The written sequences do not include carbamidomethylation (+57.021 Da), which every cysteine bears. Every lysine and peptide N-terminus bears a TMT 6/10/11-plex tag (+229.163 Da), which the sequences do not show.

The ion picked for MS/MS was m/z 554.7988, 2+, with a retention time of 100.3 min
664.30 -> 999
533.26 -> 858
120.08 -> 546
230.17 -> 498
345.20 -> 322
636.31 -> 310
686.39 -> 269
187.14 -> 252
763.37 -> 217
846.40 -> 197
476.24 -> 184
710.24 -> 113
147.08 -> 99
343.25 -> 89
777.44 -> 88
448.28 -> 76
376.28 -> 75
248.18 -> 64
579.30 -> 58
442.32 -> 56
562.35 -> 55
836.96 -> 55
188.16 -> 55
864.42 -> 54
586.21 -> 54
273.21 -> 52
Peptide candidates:
* DMGMVTIL	confident, 99%
Mods: only the fixed ones
Calculated mass: 1107.5871 Da
Cleavages seen: 6 of 7
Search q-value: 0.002
Protein match: Bifunctional epoxide hydrolase 2 (Ephx2, P34914)
Protein positions: 195-202
Taxon: Mus musculus
Observed mass: 1107.583 Da
Termini: one end was not made by the enzyme
Marked peaks: 230.17: whole tag | 345.20: b1 | 476.24: b2 | 533.26: b3 | 636.31: a4 | 664.30: b4 | 763.37: b5 | 846.40: b6-H2O | 864.42: b6

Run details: Species sampled: Mus musculus. Recorded for this sample: material: liver. Protease: trypsin. Acquired on Q Exactive HF.